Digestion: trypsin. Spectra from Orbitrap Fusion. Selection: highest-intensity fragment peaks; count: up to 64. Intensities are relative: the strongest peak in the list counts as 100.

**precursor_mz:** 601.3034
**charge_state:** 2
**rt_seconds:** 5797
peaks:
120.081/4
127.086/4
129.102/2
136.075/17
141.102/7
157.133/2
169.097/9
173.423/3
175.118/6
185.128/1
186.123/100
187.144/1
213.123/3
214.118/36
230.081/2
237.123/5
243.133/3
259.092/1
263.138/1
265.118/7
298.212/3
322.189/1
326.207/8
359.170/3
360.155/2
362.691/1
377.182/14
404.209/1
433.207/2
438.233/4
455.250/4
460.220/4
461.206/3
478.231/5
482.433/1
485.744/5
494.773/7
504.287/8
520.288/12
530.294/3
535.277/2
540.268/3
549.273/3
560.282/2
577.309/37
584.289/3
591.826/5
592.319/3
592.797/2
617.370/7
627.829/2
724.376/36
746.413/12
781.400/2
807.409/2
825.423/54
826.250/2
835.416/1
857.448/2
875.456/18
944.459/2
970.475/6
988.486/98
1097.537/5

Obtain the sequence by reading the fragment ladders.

Precursor m/z = 601.3034, charge = 2+, neutral mass = 1200.592 Da.

y series (read from the C-terminus; start 19.018, water plus a proton):
y1 175.118: +156.100 = R
y2 322.189: +147.071 = F
y4 520.288: +198.099 = a gap that may be P + T (this step gives no order)
y5 577.309: +57.021 = G
y6 724.376: +147.067 = F
y7 825.423: +101.047 = T
y8 988.486: +163.063 = Y
Remaining mass between the last y ion and MH+: 213.11 = a gap that may be G + R, or N + V (this step gives no order)

With a proton (1.007) as the starting point, the b ladder from the N-terminus reads:
b2 214.118: +213.111 = a gap that may be G + R, or N + V (this step gives no order)
b3 377.182: +163.064 = Y
b4 478.231: +101.049 = T

Sequence with mass gaps: <213.111>YTFG<198.099>FR.

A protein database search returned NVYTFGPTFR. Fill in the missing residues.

213.111 Da is NV, whose residues add up to 213.111.
198.099 Da is PT, whose residues add up to 198.100.
The whole peptide comes to 1200.593 Da, against 1200.592 measured.

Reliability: very high, 99%
Ion assignments: 120.081 is F immonium, 136.075 is Y immonium, 175.118 is y(1), 186.123 is a(2), 214.118 is b(2), 237.123 is int(YT-CO), 263.138 is int(VY), 265.118 is int(YT), 322.189 is y(2), 359.170 is b(3)-H2O, 360.155 is b(3)-NH3, 362.691 is y(6)²⁺, 377.182 is b(3), 404.209 is y(7)-H2O²⁺, 460.220 is b(4)-H2O, 461.206 is b(4)-NH3, 478.231 is b(4), 485.744 is y(8)-H2O²⁺, 520.288 is y(4), 535.277 is y(9)-H2O²⁺, 560.282 is y(5)-NH3, 577.309 is y(5), 724.376 is y(6), 807.409 is y(7)-H2O, 825.423 is y(7), 970.475 is y(8)-H2O, 988.486 is y(8)